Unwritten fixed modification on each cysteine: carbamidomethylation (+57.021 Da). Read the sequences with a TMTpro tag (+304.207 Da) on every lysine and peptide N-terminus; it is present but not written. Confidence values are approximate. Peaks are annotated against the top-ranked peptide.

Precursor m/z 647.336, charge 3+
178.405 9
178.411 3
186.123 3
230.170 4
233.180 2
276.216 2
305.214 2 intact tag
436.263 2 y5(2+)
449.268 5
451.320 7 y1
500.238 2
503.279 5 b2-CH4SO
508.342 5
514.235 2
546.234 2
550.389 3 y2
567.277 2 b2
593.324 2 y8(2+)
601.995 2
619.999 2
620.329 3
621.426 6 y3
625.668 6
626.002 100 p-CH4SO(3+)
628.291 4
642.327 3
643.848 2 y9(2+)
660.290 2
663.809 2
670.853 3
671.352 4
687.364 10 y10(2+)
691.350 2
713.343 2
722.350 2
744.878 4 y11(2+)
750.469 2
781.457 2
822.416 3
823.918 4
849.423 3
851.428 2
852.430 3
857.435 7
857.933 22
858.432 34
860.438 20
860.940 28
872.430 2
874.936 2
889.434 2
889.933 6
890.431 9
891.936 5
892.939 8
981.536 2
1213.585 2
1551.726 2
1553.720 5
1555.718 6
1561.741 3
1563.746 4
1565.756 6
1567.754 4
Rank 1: M[Oxidation]DSTANEVEAVK + a sodium ion in place of a proton (+21.982 Da) (site open), probability 40%; or other, probability 60%

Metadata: Source species: Homo sapiens. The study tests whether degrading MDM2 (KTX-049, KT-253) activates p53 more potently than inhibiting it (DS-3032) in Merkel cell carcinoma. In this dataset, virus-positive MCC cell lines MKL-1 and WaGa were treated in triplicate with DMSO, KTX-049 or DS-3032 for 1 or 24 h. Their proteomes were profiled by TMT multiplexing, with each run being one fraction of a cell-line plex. The protease here was trypsin. The fragmentation method was HCD, and the measurements were made on Orbitrap Fusion Lumos.